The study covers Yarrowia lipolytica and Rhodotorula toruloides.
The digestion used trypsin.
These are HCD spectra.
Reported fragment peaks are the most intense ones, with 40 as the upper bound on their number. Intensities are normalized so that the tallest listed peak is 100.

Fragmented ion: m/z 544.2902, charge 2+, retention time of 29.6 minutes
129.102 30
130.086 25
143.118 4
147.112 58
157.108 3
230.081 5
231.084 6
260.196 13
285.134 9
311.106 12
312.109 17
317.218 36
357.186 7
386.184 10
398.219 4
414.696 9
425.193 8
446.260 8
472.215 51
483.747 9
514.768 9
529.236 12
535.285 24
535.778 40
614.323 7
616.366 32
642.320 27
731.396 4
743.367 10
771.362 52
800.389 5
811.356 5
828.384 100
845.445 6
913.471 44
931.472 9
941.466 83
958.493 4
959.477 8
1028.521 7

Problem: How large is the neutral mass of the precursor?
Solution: By the relation M = (m/z − 1.00728) × 2, M is 1086.566 Da.

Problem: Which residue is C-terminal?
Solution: K, lysine.

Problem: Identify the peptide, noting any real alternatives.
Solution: RAEDGLEGLK
Reliability: almost certain, 99%

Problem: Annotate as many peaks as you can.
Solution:
| m/z | ion |
|---|---|
| 129.102 | y(1)-H2O |
| 130.086 | y(1)-NH3 |
| 147.112 | y(1) |
| 260.196 | y(2) |
| 317.218 | y(3) |
| 357.186 | b(3) |
| 386.184 | b(7)^2+ |
| 414.696 | b(8)^2+ |
| 446.260 | y(4) |
| 472.215 | b(4) |
| 529.236 | b(5) |
| 535.285 | precursor-H2O^2+ |
| 535.778 | precursor-NH3^2+ |
| 614.323 | a(6) |
| 616.366 | y(6) |
| 642.320 | b(6) |
| 731.396 | y(7) |
| 743.367 | a(7) |
| 771.362 | b(7) |
| 800.389 | a(8) |
| 811.356 | b(8)-NH3 |
| 828.384 | b(8) |
| 913.471 | a(9) |
| 931.472 | y(9) |
| 941.466 | b(9) |

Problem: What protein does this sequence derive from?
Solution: Deoxyribonuclease V (Rt10032_c03g1549, A0A511KB25, Rhodotorula toruloides), residues 343 to 352; it is shared, with other genes numbering 2.

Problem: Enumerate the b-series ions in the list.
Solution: b3, b4, b5, b6, b7, b8 and b9.